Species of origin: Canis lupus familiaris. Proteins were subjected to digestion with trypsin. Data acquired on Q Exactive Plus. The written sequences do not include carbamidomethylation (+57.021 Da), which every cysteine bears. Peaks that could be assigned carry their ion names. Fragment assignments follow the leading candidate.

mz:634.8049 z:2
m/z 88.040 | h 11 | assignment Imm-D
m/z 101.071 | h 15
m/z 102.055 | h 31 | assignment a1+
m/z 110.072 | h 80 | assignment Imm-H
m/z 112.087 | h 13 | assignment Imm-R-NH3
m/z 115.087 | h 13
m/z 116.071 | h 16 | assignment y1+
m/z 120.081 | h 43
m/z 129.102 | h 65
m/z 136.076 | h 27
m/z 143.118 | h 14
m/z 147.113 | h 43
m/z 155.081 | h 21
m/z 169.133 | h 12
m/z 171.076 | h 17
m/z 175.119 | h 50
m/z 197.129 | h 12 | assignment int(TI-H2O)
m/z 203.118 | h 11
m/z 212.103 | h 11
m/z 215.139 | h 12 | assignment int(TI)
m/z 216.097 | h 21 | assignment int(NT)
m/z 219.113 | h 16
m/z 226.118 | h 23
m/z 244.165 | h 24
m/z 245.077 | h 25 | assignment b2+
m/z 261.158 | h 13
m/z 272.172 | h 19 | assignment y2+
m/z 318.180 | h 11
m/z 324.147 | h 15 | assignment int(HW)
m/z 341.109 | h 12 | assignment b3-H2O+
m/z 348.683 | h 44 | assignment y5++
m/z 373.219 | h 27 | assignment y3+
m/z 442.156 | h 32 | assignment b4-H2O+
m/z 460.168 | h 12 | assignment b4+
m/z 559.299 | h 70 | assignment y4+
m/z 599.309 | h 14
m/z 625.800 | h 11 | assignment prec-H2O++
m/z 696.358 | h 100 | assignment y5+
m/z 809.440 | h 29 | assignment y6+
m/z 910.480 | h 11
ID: EDNTIHWTRP [0.99]
Modifications: none; Chemical formula: C55H81N17O18; Mass error: +0.5 ppm; Matched intensity: 57%; Bond coverage: 7 of 9; Protein: Alpha-2-macroglobulin (A2M, Q7SIH1); Residues: 1214-1223; Organism: Bos taurus; Termini: one end was not made by the enzyme; Order taken from the database: E1-D2, N3-T4